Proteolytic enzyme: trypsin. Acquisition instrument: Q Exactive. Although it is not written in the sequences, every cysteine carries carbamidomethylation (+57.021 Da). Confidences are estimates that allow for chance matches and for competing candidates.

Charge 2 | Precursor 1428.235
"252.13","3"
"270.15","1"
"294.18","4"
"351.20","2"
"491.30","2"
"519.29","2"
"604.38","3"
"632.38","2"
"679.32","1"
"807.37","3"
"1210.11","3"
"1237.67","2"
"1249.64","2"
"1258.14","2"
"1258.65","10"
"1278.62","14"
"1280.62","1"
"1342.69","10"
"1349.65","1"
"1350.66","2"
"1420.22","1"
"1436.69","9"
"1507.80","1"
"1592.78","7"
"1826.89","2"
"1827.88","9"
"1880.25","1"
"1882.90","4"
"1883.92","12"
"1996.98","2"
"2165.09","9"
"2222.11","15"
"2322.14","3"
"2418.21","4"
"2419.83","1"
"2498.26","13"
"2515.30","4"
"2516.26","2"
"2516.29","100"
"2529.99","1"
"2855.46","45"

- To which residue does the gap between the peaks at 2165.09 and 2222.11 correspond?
  The gap comes to 57.02. The residue that fits is glycine (G), residue mass 57.02.

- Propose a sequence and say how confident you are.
  ATPAPPVGPALGPHGVSAPQFVQQFNDR
Match probability: 99%

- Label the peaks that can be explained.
  252.13 (b3-H2O), 270.15 (b3), 294.18 (int PPV), 351.20 (int PPVG), 519.29 (int PAPPVG), 679.32 (y5), 807.37 (y6), 1249.64 (y24-NH3(2+)), 1258.14 (y24(2+)), 1278.62 (y10), 1349.65 (y11), 1436.69 (y12), 1592.78 (y14), 1826.89 (y16), 1883.92 (y17), 1996.98 (y18), 2165.09 (y20), 2222.11 (y21), 2418.21 (y23), 2498.26 (y24-NH3), 2515.30 (y24), 2855.46 (precursor)